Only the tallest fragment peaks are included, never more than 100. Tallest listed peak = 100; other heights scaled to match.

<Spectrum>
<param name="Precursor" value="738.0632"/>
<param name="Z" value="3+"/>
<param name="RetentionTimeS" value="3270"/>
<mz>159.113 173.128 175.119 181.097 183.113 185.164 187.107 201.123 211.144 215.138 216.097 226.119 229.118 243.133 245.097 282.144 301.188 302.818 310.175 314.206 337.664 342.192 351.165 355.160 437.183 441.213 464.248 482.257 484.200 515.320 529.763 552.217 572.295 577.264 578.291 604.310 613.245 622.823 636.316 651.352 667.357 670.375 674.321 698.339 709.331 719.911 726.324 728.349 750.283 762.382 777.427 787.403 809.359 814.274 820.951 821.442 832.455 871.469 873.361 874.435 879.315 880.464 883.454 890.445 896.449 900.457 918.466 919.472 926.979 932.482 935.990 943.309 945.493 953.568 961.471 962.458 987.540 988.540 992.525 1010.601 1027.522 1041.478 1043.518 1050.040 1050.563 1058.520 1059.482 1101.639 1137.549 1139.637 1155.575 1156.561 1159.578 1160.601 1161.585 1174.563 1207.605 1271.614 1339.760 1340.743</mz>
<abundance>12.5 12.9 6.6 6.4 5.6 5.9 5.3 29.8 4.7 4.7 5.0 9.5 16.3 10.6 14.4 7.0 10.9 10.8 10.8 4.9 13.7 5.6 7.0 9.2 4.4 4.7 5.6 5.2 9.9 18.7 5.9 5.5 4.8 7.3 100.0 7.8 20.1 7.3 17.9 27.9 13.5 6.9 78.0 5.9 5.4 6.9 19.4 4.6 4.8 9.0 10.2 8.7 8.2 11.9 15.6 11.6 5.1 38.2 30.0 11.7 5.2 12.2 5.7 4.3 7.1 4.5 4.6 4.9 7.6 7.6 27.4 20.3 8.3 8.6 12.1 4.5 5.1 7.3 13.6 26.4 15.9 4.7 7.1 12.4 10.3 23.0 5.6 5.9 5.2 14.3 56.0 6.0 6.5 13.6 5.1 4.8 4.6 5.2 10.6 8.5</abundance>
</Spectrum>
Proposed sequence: LDIETSDVSLEGPEGKLKGPK - 0.99
Modifications: none
Calculated monoisotopic mass: 2211.1634 Da
Error: +2.0 ppm
Species: Mus musculus
Measured neutral mass: 2211.168 Da
Order not fixed by the main ion series: S9-L10, P13-K18, G19-K21
Peaks accounted for:
871.469 y17^2
201.123 a2
935.990 y18^2
1010.601 y10
229.118 b2
820.951 y16^2
1139.637 y11
992.525 y19^2
1050.040 y20^2
301.188 y3
1339.760 y13
777.427 y15^2
953.568 y9
926.979 y18-H2O^2
719.911 y14^2
670.375 y13^2
883.454 b17-H2O^2
314.206 a3
572.295 b5
Further peaks fit a co-eluting peptide: SVPQEEEIM(ox)PPSSLPSNNSR/3 at m/z 738.68, with y1 175.119, b2 187.107, y5 577.264, y6 674.321, y7 787.403, y8 874.435, y9 961.471, y10 1058.520, y11 1155.575

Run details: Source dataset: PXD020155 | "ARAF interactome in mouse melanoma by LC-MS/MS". Source organism: Mus musculus. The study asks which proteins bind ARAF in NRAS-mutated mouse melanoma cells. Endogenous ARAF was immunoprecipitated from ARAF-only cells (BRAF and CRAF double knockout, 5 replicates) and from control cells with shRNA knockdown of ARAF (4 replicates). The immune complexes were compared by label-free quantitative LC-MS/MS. Conditions of this sample: strain: NRAS-mutated mouse melanoma cells; material: cultured melanoma cells; medium: HAM F-12 with 10% fetal bovine serum; extract: anti-ARAF immunoprecipitation, on-bead tryptic digest. The protease used was trypsin. Recorded with HCD fragmentation (instrument: Q Exactive HF-X).